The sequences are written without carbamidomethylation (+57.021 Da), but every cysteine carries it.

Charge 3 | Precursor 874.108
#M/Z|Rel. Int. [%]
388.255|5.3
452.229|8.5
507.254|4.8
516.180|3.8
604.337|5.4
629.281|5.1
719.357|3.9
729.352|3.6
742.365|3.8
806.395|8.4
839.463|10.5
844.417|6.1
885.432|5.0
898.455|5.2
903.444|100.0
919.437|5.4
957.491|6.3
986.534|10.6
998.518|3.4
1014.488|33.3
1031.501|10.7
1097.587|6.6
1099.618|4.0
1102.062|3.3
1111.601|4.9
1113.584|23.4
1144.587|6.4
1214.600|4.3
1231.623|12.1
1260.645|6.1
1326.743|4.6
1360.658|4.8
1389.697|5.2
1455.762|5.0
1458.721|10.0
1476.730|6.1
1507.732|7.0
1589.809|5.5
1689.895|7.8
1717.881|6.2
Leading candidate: SKP[Oxidation]ETGEVIGVFESLQPSDTDLGAK
Assignment confidence: about even, 60%
Alternative assignments: none found
Observed mass: 2619.302 Da
Assignments:
mz,ion
903.444,y9
1014.488,y10-NH3
1113.584,b11
1231.623,y12
1031.501,y10
1458.721,b14-H2O
452.229,y9++
806.395,y8
1507.732,y14
1144.587,y11
957.491,b9
1717.881,b16
844.417,b8
1476.730,b14
1260.645,b12
1589.809,b15
604.337,y6
388.255,y4
1389.697,b13
629.281,internal P[Oxidation]ETGEV
885.432,y9-H2O
507.254,y10-H2O++
1360.658,y13
1214.600,y12-NH3
719.357,y7

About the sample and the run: The biological material was derived from Arabidopsis thaliana. Experimental condition: strain: Col-0; time: 2.5 weeks growth; medium: soil, 16 hour photoperiod. The proteins underwent trypsin digestion. Instrument = Q Exactive.